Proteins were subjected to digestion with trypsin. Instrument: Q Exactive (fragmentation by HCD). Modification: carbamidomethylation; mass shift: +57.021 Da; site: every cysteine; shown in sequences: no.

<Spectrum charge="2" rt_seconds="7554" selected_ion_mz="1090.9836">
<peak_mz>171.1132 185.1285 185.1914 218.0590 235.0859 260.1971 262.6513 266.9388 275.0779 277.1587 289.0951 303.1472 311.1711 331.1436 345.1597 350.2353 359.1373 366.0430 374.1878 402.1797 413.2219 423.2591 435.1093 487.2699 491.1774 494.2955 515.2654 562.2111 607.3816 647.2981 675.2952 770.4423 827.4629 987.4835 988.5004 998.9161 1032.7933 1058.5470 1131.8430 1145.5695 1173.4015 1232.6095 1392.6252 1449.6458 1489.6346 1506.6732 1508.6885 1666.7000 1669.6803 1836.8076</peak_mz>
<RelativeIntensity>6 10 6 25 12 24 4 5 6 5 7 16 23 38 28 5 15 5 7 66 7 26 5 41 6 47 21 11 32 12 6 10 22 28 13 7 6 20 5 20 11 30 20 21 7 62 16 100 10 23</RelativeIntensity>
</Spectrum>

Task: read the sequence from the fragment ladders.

At charge 2+, a precursor m/z of 1090.9836 gives a neutral mass of 2179.953 Da.

The y ions, taken from the C-terminus, build up from water plus a proton (19.018):
y2 260.1971: +241.1793 = possibly K + L/I (order not shown)
y3 423.2591: +163.0620 = Y
y4 494.2955: +71.0364 = A
y5 607.3816: +113.0861 = L/I
y6 770.4423: +163.0607 = Y
y7 827.4629: +57.0206 = G
y8 987.4835: +160.0206 = C(+57.02)
y10 1145.5695: +158.0860 = possibly A + S, or G + T (order not shown)
y11 1232.6095: +87.0400 = S
y12 1392.6252: +160.0157 = C(+57.02)
y13 1449.6458: +57.0206 = G
y14 1506.6732: +57.0274 = G
y15 1666.7000: +160.0268 = C(+57.02)
y17 1836.8076: +170.1076 = possibly A + V, or G + L/I (order not shown)
What remains between the final y ion and the whole peptide (MH+)? 344.15 = unidentified residues

b series, read from the N-terminus, beginning at a proton (1.007):
b2 185.1285: +184.1212 = possibly A + L/I (order not shown)
b3 345.1597: +160.0312 = C(+57.02)
b4 402.1797: +57.0200 = G
b5 515.2654: +113.0857 = L/I
b6 675.2952: +160.0298 = C(+57.02)

Result: [184.1212 Da]CGLCGGCS[158.0860 Da]CGYLAY[241.1793 Da], incomplete where a mass is shown. L stands for leucine or isoleucine, which have the same mass.

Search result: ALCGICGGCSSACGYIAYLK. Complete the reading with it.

184.1212 = AL (calculated 184.121)
158.0860 = SA (calculated 158.069)
241.1793 = LK (calculated 241.179)
Peptide mass: 2179.952 Da (calculated).

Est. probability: 99%
Annotation: 1666.7000 (y15); 402.1797 (b4); 1506.6732 (y14); 494.2955 (y4); 487.2699 (a5); 331.1436 (internal LCG); 607.3816 (y5); 1232.6095 (y11); 987.4835 (y8); 345.1597 (b3); 423.2591 (y3); 218.0590 (internal CG); 260.1971 (y2); 1836.8076 (y17); 827.4629 (y7); 515.2654 (b5); 1449.6458 (y13); 1392.6252 (y12); 1145.5695 (y10); 1058.5470 (y9); 647.2981 (a6); 185.1285 (b2); 1669.6803 (b16-18); 770.4423 (y6); 289.0951 (internal ACG); 374.1878 (a4); 998.9161 (y18(2+)); 1489.6346 (y14-17); 491.1774 (internal CGIC); 675.2952 (b6); 171.1132 (internal GI); 435.1093 (internal CGGC)